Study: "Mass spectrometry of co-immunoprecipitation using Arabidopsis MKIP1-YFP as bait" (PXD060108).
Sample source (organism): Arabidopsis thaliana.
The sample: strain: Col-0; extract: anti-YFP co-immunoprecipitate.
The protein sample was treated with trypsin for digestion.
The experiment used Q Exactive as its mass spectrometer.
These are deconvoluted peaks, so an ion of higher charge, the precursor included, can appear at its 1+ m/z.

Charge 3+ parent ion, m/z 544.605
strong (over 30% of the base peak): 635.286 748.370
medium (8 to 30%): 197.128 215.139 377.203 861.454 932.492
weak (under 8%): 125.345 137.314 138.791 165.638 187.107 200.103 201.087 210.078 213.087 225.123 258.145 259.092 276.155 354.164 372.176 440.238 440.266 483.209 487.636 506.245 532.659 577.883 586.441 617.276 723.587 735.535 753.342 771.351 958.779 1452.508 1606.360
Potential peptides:
1) ELEEAQALLEETEK | 0.99
Cleavages seen: 8 of 13
Identified fragments: 276.155 [y2], 377.203 [y3], 506.245 [y4], 635.286 [y5], 748.370 [y6], 861.454 [y7], 932.492 [y8], 372.176 [b3], 771.351 [b7], 258.145 [y2-H2O], 617.276 [y5-H2O], 225.123 [b2-H2O], 354.164 [b3-H2O], 483.209 [b4-H2O], 753.342 [b7-H2O], 215.139 [a2], 200.103 [internal AQ], 201.087 [internal EA], 259.092 [internal EE]